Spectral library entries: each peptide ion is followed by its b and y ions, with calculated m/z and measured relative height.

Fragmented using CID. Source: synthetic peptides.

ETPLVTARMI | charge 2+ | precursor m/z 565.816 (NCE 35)
Masse 231.098 Int. 30 b2
Masse 263.142 Int. 50 y2
Masse 419.243 Int. 60 y3
Masse 434.748 Int. 40 b8++
Masse 441.234 Int. 30 b4
Masse 450.770 Int. 1000 y8++
Masse 490.281 Int. 170 y4
Masse 500.268 Int. 180 b9++
Masse 540.303 Int. 120 b5
Masse 591.328 Int. 510 y5
Masse 641.350 Int. 20 b6
Masse 690.397 Int. 120 y6
Masse 712.388 Int. 20 b7
Masse 803.481 Int. 10 y7
Masse 868.489 Int. 60 b8
Masse 900.534 Int. 130 y8
Masse 999.529 Int. 40 b9

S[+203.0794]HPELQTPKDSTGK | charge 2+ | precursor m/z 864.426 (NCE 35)
Masse 392.214 Int. 10 y4
Masse 650.841 Int. 100 y12++
Masse 732.389 Int. 10 y7
Masse 762.862 Int. 1000 b12++
Masse 833.436 Int. 20 y8
Masse 1300.674 Int. 80 y12
Masse 1524.718 Int. 30 b12

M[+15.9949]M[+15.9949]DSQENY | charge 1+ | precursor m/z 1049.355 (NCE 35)
Masse 295.078 Int. 20 b2
Masse 410.105 Int. 150 b3
Masse 425.167 Int. 20 y3
Masse 497.137 Int. 180 b4
Masse 553.225 Int. 60 y4
Masse 625.196 Int. 330 b5
Masse 640.257 Int. 50 y5
Masse 754.238 Int. 790 b6
Masse 755.284 Int. 110 y6
Masse 868.281 Int. 1000 b7
Masse 902.320 Int. 30 y7

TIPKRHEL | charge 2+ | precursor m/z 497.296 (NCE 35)
Masse 215.139 Int. 30 b2
Masse 390.230 Int. 1000 y6++
Masse 431.748 Int. 30 b7++
Masse 554.305 Int. 10 y4
Masse 779.452 Int. 180 y6